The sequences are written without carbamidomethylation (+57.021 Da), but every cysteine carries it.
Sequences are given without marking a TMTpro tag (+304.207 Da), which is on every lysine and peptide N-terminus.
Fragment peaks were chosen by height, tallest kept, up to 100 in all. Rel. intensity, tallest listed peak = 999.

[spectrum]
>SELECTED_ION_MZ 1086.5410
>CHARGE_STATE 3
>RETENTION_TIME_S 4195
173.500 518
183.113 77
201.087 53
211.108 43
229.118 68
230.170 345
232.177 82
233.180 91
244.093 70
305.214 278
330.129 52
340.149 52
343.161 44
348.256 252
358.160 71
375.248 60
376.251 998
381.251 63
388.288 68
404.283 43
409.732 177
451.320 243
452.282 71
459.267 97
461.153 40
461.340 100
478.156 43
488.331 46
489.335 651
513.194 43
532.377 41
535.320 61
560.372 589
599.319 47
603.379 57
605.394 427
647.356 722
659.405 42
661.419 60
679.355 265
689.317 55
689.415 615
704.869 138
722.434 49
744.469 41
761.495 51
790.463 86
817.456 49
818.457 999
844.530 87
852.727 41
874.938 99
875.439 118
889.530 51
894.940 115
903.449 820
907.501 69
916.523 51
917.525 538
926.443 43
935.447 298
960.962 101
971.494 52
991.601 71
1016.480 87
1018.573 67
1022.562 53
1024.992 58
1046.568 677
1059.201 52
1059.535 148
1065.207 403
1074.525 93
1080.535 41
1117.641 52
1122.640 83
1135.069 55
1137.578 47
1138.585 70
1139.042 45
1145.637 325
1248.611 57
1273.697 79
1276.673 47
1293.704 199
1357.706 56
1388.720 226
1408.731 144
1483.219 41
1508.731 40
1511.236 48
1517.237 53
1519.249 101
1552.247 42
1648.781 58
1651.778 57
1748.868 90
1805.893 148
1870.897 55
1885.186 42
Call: ALAEEVEVQDGPNEDGNM[+15.9949]FMRPGK - 55% or ALAEEVEVQDGPNEDGNMFM[+15.9949]RPGK - 45%
The peaks do not settle the modification site.
Source protein: Cytochrome c-1 (Cyc1, D3ZFQ8)
Residues: 148-171
Organism: Rattus norvegicus
Assignments (first sequence): 451.32 = y1 | 605.39 = y3 | 761.50 = y4 | 381.25 = y4^2 | 1357.71 = y9 | 679.36 = y9^2 | 935.45 = y14^2 | 376.25 = b1 | 489.34 = b2 | 560.37 = b3 | 689.42 = b4 | 818.46 = b5 | 917.53 = b6 | 1046.57 = b7 | 1145.64 = b8 | 1273.70 = b9 | 1388.72 = b10 | 744.47 = y4-NH3 | 1122.64 = y7-CH4SO | 1293.70 = y9-CH4SO | 647.36 = y9-CH4SO^2 | 1408.73 = y10-CH4SO | 1748.87 = y13-CH4SO | 1805.89 = y14-CH4SO | 903.45 = y14-CH4SO^2 | 926.44 = y14-H2O^2 | 348.26 = a1 | 461.34 = a2 | 532.38 = a3 | 661.42 = a4 | 790.46 = a5 | 889.53 = a6 | 1018.57 = a7 | 1117.64 = a8 | 1065.21 = precursor-CH4SO^3 | 1080.54 = precursor-H2O^3 | 201.09 = internal AE | 211.11 = internal EV-H2O | 229.12 = internal EV | 244.09 = internal QD | 330.13 = internal AEE | 340.15 = internal EEV-H2O | 343.16 = internal VQD | 358.16 = internal EEV | 513.19 = internal PNEDG | 305.21 = cleaved tag

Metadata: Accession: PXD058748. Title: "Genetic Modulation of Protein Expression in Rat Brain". The sample comes from Rattus norvegicus. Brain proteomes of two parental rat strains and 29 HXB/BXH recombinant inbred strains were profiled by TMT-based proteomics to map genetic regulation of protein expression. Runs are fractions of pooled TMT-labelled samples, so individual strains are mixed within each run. Sample details: material: whole brain. Peptides were produced with trypsin as the protease. Acquired on Orbitrap Fusion with HCD.